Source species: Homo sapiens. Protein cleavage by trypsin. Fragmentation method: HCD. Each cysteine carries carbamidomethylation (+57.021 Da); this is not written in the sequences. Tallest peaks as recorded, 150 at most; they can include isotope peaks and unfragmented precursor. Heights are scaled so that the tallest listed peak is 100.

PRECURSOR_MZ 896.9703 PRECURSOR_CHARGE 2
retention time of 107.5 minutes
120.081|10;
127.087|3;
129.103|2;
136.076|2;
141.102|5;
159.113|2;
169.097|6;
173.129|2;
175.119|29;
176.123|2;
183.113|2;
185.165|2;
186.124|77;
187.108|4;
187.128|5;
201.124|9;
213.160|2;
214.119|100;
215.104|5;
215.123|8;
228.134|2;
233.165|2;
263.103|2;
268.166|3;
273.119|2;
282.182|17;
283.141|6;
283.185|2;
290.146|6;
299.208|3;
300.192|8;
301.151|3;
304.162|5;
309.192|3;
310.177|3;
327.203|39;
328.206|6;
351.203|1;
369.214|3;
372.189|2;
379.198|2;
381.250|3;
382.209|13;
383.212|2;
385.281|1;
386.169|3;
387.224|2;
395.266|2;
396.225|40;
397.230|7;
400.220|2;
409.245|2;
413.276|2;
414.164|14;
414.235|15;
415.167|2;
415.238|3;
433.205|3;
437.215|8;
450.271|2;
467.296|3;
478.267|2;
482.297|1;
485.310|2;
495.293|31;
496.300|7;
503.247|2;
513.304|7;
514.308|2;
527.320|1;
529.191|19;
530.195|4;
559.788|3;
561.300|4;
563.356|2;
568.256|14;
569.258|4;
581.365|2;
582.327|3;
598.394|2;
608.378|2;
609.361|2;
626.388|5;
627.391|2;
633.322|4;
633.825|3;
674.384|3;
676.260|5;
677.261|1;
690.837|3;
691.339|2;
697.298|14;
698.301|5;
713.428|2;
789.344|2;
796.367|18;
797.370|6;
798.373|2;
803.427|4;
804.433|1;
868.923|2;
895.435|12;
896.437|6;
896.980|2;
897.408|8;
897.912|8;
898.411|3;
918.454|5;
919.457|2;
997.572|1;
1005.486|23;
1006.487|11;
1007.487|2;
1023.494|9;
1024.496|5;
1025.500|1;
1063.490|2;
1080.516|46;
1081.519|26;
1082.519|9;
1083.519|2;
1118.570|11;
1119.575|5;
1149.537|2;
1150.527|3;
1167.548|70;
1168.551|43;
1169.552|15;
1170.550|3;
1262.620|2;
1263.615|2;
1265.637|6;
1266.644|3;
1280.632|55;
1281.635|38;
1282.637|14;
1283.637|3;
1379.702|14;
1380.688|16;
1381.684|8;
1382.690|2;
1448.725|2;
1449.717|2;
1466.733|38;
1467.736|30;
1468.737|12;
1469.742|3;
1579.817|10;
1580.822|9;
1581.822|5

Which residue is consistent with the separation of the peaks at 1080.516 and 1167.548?
For a gap of 87.032, the match is serine (S), with residue mass 87.032.

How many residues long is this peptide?
It has 16 residues.

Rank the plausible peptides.
NVISVLSGQVVEMFDR [near certain]

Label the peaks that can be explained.
- F immonium, 120.081
- int SV-28, 159.113
- int SV-18, 169.097
- int IS-28, 173.129
- y1, 175.119
- y1 isotope, 176.123
- int IS-18, 183.113
- int VI-28, 185.165
- a2, 186.124
- int SV, 187.108
- a2 isotope, 187.128
- int IS, 201.124
- int VI, 213.160
- b2, 214.119
- b2 isotope, 215.123
- int QV, 228.134
- int FD, 263.103
- y2-17, 273.119
- int VIS-18, 282.182
- int VIS-18 isotope, 283.185
- y2, 290.146
- a3, 299.208
- int VIS, 300.192
- b3-18, 309.192
- b3-17, 310.177
- b3, 327.203
- b3 isotope, 328.206
- int SGQV, 372.189
- int SVLS, 387.224
- b4-18, 396.225
- b4-18 isotope, 397.230
- int ISVL, 413.276
- b4, 414.235
- b4 isotope, 415.238
- y3, 437.215
- a5, 485.310
- b5-18, 495.293
- b5-18 isotope, 496.300
- y8-18^2, 503.247
- b5, 513.304
- b5 isotope, 514.308
- y4, 568.256
- y4 isotope, 569.258
- a6, 598.394
- b6-18, 608.378
- b6-17, 609.361
- b6, 626.388
- b6 isotope, 627.391
- y5, 697.298
- y5 isotope, 698.301
- y6, 796.367
- y6 isotope, 797.370
- y6 2nd isotope, 798.373
- b10, 997.572
- y8-18, 1005.486
- y8-18 isotope, 1006.487
- y8-18 2nd isotope, 1007.487
- y8, 1023.494
- y8 isotope, 1024.496
- y8 2nd isotope, 1025.500
- y9-17, 1063.490
- y9, 1080.516
- y9 isotope, 1081.519
- y9 2nd isotope, 1082.519
- y9 3rd isotope, 1083.519
- y10-18, 1149.537
- y10-17, 1150.527
- y10, 1167.548
- y10 isotope, 1168.551
- y10 2nd isotope, 1169.552
- y10 3rd isotope, 1170.550
- y11-18, 1262.620
- y11-17, 1263.615
- y11, 1280.632
- y11 isotope, 1281.635
- y11 2nd isotope, 1282.637
- y11 3rd isotope, 1283.637
- y12, 1379.702
- y13-18, 1448.725
- y13-17, 1449.717
- y13, 1466.733
- y13 isotope, 1467.736
- y13 2nd isotope, 1468.737
- y13 3rd isotope, 1469.742
- y14, 1579.817
- y14 isotope, 1580.822
- y14 2nd isotope, 1581.822

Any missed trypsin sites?
None present.